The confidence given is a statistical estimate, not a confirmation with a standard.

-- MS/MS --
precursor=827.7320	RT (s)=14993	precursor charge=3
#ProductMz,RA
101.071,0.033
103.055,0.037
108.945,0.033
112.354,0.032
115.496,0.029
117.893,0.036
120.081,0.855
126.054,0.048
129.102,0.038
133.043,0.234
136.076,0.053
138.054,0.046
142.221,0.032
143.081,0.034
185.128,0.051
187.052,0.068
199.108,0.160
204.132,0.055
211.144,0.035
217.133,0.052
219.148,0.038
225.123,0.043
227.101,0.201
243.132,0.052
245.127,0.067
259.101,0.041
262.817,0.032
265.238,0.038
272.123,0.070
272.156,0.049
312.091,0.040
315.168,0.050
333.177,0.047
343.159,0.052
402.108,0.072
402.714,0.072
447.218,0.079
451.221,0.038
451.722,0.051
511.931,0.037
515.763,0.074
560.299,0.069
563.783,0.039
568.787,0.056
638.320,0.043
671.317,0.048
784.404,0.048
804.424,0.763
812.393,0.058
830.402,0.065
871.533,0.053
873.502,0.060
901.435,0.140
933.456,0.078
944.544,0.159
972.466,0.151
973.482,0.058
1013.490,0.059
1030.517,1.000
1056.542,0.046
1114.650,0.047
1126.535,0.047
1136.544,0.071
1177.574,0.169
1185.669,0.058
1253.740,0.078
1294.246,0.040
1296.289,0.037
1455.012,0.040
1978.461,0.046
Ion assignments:
ion	m/z
y9	1030.517
immonium F	120.081
y7	804.424
immonium C(cam)	133.043
internal-PE	227.101
y10	1177.574
internal-PE-CO	199.108
b10	972.466
b9	901.435
y4	447.218
y8	933.456
y9(2+)	515.763
y7(2+)	402.714
b3	272.123
y5	560.299
internal-FP	245.127
b8	830.402
y18(2+)	1013.490
b8-H2O	812.393
y2	204.132
internal-FP-CO	217.133
b4	343.159
internal-AI	185.128
y3-H2O	315.168
y3	333.177
b12-H2O	1126.535
a2	129.102
internal-AA	143.081
Candidate sequences:
#1 VGDAIC(+57.02)TIAAATC(+57.02)FPEPFINEGK | 99%
Modifications: carbamidomethylation on C6 and carbamidomethylation on C13; Monoisotopic mass: 2480.1716 Da; Precursor mass error: +1.0 ppm; Cleavages seen: 14 of 22; Observed mass: 2480.174 Da

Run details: Sampled organism(s): Homo sapiens. Sample conditions: fraction: 04. MS2 fragmentation method: HCD.